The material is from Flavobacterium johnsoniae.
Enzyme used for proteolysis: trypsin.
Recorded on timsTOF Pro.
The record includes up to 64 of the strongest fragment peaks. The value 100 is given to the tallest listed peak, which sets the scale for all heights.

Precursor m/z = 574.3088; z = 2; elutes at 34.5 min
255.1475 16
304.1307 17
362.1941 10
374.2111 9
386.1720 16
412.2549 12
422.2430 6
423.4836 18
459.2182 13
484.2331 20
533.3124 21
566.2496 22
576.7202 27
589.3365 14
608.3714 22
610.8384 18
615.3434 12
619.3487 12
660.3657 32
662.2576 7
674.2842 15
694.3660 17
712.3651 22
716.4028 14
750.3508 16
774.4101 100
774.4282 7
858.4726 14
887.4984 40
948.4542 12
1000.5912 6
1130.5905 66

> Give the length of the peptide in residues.
Length: 11 residues.

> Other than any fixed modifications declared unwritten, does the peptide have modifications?
Yes, the peptide has oxidation on M1.

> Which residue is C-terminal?
K, lysine.

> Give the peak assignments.
774.4101 y(8); 887.4984 y(9); 660.3657 y(7); 589.3365 y(6); 459.2182 y(5)-NH3; 412.2549 int(IINA); 374.2111 b(3); 1000.5912 y(10)

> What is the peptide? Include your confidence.
#1 M[+15.9949]IINALNSGAK (prob. 0.99)

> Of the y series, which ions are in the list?
y6, y7, y8, y9 and y10.

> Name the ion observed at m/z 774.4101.
At m/z 774.4101: y(8), corresponding to the last 8 residues (NALNSGAK), charge 1+.